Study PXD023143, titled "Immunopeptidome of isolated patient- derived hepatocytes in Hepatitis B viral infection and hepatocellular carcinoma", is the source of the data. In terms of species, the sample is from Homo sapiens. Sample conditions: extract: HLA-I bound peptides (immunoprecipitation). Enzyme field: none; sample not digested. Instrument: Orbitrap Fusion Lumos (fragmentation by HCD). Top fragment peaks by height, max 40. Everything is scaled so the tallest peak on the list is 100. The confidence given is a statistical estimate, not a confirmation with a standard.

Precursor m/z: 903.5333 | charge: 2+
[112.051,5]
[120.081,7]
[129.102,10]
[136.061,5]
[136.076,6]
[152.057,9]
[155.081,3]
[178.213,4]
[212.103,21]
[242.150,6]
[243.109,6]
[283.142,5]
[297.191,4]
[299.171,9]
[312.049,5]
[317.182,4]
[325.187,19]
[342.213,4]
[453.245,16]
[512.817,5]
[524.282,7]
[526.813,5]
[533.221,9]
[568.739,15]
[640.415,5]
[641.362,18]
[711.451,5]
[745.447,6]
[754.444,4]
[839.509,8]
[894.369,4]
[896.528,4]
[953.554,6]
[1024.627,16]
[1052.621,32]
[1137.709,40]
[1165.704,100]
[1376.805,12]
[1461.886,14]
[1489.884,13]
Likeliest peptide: LGRVTIAQGGVLPNIQAV
Match probability: 99%
Elemental formula: C80H140N24O23 | Precursor mass error: -0.1 ppm | Bonds covered: 9 of 17 | Precursor neutral mass: 1805.052 Da | Order not shown by the fragments: L1-I6, P13-N14, Q16-V18
Marked peaks:
b12+	1165.70
a12+	1137.71
b11+	1052.62
int. PN	212.10
int. LPN	325.19
y6+	641.36
a11+	1024.63
int. PNIQ	453.25
a15+	1461.89
b15+	1489.88
b14+	1376.81
y3-H2O+	299.17
b8+	839.51
int. PNIQA	524.28
b10+	953.55
int. QGG	243.11
b15++	745.45
int. IQ	242.15
b11++	526.81
b6+	640.42
b7+	711.45
y7+	754.44
y3+	317.18
b9+	896.53